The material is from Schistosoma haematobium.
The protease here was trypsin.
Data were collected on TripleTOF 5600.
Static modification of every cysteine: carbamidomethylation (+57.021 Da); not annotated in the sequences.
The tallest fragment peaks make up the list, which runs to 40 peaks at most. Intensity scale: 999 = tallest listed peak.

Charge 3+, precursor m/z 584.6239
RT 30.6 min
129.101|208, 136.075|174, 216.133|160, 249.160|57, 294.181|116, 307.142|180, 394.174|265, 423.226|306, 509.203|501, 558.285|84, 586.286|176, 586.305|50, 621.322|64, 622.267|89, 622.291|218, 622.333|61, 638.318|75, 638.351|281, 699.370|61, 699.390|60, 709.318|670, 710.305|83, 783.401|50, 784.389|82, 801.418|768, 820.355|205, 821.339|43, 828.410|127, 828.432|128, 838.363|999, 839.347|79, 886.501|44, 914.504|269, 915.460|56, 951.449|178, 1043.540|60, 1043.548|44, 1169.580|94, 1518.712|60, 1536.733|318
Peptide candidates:
1) SKPPVEYIESLDSCK, almost certain
Modifications: only the fixed ones
Formula: C76H122N18O27S
Mass error: +2.9 ppm
Explained intensity: 86%
Bond coverage: 9 of 14
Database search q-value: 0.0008
Protein: Protein disulfide-isomerase (P4HB_1, A0A922IJB4)
Location: 129-143
Neutral mass: 1750.850 Da
Order not shown by the fragments: S1-K2, P3-E6, C14-K15
Matched peaks: y(2) = 307.142, y(3) = 394.174, y(4) = 509.203, y(5) = 622.291, y(6) = 709.318, y(7) = 838.363, y(8) = 951.449, y(13) = 1536.733, b(2) = 216.133, b(6) = 638.351, b(7) = 801.418, b(8) = 914.504, b(9) = 1043.540, b(11)(2+) = 622.333, y(1)-H2O = 129.101, y(7)-H2O = 820.355, y(7)-NH3 = 821.339, y(13)-H2O = 1518.712, b(6)-NH3 = 621.322, b(7)-H2O = 783.401, b(7)-NH3 = 784.389, a(8) = 886.501, int(PPV) = 294.181, int(PPVE) = 423.226, int(PPVEY) = 586.286, int(PPVEYI) = 699.370, immonium Y = 136.075